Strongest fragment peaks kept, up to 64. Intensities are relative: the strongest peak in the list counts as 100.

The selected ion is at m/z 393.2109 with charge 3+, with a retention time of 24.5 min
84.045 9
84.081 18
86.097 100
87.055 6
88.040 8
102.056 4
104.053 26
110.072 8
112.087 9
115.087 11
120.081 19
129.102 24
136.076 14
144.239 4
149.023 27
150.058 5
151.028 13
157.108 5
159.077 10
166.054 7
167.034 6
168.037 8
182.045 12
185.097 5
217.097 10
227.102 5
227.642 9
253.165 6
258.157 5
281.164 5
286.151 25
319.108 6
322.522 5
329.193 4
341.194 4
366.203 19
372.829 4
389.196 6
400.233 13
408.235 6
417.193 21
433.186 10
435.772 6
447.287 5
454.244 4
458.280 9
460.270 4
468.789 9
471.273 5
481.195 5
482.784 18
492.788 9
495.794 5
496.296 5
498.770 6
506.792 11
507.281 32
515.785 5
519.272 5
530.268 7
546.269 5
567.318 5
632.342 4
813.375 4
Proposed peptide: REMLIRVNM(ox)
Confidence: 50%
Competing matches: REM(ox)LIRVNM [45%]
These differ only in where the modification sits.
Neutral mass: 1176.611 Da
Peak identities, taking the likeliest candidate: y1 +M(ox) at 166.054 | b2 +RE at 286.151 | b3 +M at 417.193 | b4 +L at 530.268 | b6^2 +IR at 400.233 | b8^2 +VN at 506.792 | a2 at 258.157 | a3 at 389.196 | imm. E-H2O at 84.045 | imm. L/I at 86.097 | imm. N at 87.055 | imm. E at 102.056 | imm. M at 104.053 | imm. R-NH3 at 112.087

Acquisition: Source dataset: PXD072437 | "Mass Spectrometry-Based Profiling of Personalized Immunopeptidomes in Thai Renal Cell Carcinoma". Organism(s): Homo sapiens. Recorded for this sample: material: kidney tumour tissue; clinical group: renal cell carcinoma; extract: HLA class I immunopeptides (W6/32 immunoprecipitation); fraction: 4. Keep in mind that nobody digested this sample with a protease before measuring it. Measured on Q Exactive HF.